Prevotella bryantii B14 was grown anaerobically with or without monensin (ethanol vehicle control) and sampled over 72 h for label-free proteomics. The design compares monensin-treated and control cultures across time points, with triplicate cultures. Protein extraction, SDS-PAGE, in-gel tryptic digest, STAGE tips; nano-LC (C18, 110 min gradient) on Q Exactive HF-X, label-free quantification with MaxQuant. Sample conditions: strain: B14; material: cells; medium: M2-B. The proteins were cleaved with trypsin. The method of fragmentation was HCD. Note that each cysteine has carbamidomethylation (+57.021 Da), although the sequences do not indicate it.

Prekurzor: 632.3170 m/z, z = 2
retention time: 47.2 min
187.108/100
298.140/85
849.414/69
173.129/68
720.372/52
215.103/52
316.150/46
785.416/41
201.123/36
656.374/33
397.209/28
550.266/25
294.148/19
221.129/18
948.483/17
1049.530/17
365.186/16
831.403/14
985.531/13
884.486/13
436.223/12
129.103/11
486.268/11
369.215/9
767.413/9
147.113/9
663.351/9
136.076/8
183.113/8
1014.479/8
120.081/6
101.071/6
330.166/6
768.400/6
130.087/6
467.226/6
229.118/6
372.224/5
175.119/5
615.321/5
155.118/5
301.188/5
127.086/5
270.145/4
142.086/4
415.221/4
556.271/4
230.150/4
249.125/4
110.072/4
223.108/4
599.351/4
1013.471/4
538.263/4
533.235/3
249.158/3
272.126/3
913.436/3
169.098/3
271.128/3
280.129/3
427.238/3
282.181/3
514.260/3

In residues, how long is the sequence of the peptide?
The peptide is 12 residues long.

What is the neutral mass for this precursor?
Multiplying (m/z − 1.00728) by 2 gives a neutral mass of 1262.619 Da.

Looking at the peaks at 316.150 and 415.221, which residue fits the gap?
Difference 99.071, in line with valine (V) (residue mass 99.068).

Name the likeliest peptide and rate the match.
DVTVEGINAAM(ox)K [99%]

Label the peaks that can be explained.
y1-H2O	129.10
y1-NH3	130.09
y1	147.11
int(VT-CO)	173.13
int(VT-H2O)	183.11
a2	187.11
int(VT)	201.12
b2	215.10
int(VE)	229.12
y2-CH4SO	230.15
y2	294.15
b3-H2O	298.14
y3-CH4SO	301.19
b3	316.15
int(TVE)	330.17
y3	365.19
y4-CH4SO	372.22
b4-H2O	397.21
b4	415.22
y4	436.22
y5-CH4SO	486.27
y5-NH3	533.24
y5	550.27
y6-CH4SO	599.35
y7-CH4SO	656.37
y6	663.35
y7	720.37
y8-CH4SO	785.42
y8-H2O	831.40
y8	849.41
y9-CH4SO	884.49
y9	948.48
y10-CH4SO	985.53
y10	1049.53

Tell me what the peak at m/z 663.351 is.
The peak at m/z 663.351 comes from y6, that is, the last 6 residues (INAAMK), charge 1+.

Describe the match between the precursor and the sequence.
The error is +1.4 ppm relative to the theoretical m/z of 632.3161.